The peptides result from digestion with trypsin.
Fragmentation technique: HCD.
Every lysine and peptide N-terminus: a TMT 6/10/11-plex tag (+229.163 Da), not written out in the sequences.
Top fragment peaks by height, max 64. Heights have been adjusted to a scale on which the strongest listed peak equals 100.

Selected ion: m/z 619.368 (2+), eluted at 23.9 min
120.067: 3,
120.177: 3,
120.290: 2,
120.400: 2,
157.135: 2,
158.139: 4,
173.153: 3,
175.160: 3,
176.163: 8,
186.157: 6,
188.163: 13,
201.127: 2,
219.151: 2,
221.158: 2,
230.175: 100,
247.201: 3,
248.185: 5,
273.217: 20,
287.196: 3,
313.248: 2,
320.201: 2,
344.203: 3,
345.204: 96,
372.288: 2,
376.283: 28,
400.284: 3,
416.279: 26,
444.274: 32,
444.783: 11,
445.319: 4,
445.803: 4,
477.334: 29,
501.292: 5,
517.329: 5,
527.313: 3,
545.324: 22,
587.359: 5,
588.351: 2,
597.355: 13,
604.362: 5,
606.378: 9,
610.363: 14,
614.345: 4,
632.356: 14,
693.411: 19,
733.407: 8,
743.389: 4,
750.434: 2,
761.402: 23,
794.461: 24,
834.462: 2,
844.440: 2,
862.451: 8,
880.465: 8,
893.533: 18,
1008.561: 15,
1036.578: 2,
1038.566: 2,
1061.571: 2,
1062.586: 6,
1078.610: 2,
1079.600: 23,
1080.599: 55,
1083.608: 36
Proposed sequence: DVTSETK 0.90
Modified residues: only the fixed ones
Molecular formula: C47[13C]8H94N10[15N]2O19
Theoretical neutral mass: 1236.6967 Da
Explained intensity: 63%
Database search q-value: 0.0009
Neutral mass: 1236.721 Da
Order not shown by the fragments: none
Ions assigned:
| m/z | ion |
|---|---|
| 376.28 | y1 |
| 477.33 | y2 |
| 606.38 | y3 |
| 693.41 | y4 |
| 794.46 | y5 |
| 893.53 | y6 |
| 345.20 | b1 |
| 444.27 | b2 |
| 545.32 | b3 |
| 632.36 | b4 |
| 761.40 | b5 |
| 862.45 | b6 |
| 527.31 | b3-H2O |
| 614.35 | b4-H2O |
| 743.39 | b5-H2O |
| 844.44 | b6-H2O |
| 416.28 | a2 |
| 517.33 | a3 |
| 604.36 | a4 |
| 733.41 | a5 |
| 834.46 | a6 |
| 610.36 | prec-H2O(2+) |
| 230.18 | intact tag |